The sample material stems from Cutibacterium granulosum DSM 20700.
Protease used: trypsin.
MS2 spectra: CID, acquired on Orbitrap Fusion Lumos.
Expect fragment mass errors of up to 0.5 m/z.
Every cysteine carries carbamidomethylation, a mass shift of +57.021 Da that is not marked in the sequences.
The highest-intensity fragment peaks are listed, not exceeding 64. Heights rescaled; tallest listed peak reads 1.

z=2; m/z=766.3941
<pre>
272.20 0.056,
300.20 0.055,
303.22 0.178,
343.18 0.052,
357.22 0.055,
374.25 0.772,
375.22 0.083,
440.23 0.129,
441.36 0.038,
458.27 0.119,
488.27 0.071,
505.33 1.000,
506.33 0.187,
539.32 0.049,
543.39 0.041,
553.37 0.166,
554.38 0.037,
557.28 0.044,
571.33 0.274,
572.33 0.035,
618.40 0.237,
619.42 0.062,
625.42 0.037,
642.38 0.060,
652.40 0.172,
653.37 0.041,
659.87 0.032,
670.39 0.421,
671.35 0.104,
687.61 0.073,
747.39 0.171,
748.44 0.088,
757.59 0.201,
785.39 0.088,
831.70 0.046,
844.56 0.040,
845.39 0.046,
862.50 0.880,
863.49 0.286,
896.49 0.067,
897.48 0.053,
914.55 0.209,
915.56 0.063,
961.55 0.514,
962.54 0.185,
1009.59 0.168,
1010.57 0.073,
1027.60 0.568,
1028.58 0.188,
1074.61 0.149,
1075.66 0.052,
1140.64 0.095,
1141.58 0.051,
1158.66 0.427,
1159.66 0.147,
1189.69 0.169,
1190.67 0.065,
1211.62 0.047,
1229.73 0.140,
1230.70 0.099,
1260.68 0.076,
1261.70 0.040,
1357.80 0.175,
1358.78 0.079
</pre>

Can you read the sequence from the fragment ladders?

At charge 2+, a precursor m/z of 766.3941 gives a neutral mass of 1530.774 Da.

y series, reading in from the C-terminus, initial value water plus a proton (19.018):
y2 303.22: +284.20 = a gap, perhaps F + H, or H + M(+15.99), or K/Q + R
y3 374.25: +71.03 = A
y4 505.33: +131.08 = M
y5 618.40: +113.07 = L/I
y6 747.39: +128.99 = E
y7 862.50: +115.11 = D
y8 961.55: +99.05 = V
y9 1074.61: +113.06 = L/I
y10 1189.69: +115.08 = D
y11 1260.68: +70.99 = A
The last y ion falls 271.10 short of MH+, which corresponds to a gap, perhaps D + R

The b series is read from the N-terminus and starts from a proton (1.007):
b? 272.20: +271.19 = a gap, perhaps D + R
b? 343.18: +70.98 = A
b? 458.27: +115.09 = D
b? 571.33: +113.06 = L/I
b? 670.39: +99.06 = V
b? 785.39: +115.00 = D
b? 914.55: +129.16 = E
b? 1027.60: +113.05 = L/I
b? 1158.66: +131.06 = M
b? 1229.73: +71.07 = A
b? 1357.80: +128.07 = K/Q
Going from the last b ion to the whole peptide (MH+ minus water): 155.97 = R

The steps fix <271.19>ADLVDELMA(K/Q)R, where a mass stands for residues that they leave open. L is written for L/I.

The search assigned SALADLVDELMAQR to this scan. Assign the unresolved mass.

The gap of 271.19 is SAL, calculated 271.153.
The peptide's calculated mass is 1530.771 Da.

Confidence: 99%
Marked peaks:
505.33  y4
862.50  y7
374.25  y3
1027.60  b10
961.55  y8
1158.66  b11
670.39  b7
863.49  y7 13C
571.33  b6
618.40  y5
914.55  b9
757.59  precursor-H2O^2
1028.58  b10 13C
506.33  y4 13C
962.54  y8 13C
303.22  y2
1357.80  b13
652.40  b7-H2O
747.39  y6
1189.69  y10
1009.59  b10-H2O
553.37  b6-H2O
1074.61  y9
1159.66  b11 13C
1229.73  b12
440.23  b5-H2O
458.27  b5
671.35  b7 13C
1230.70  b12 13C
1140.64  b11-H2O
748.44  y6 13C
785.39  b8
375.22  y3 13C
1358.78  b13 13C
1260.68  y11
687.61  y12^2
1010.57  b10-H2O 13C
488.27  y4-NH3
896.49  b9-H2O
1190.67  y10 13C
915.56  b9 13C
619.42  y5 13C
642.38  a7
272.20  b3
357.22  y3-NH3
343.18  b4
1075.66  y9 13C
1141.58  b11-H2O 13C
1211.62  b12-H2O
845.39  y7-NH3
543.39  a6
653.37  b7-H2O 13C
1261.70  y11 13C
844.56  y7-H2O
441.36  b5-H2O 13C
572.33  b6 13C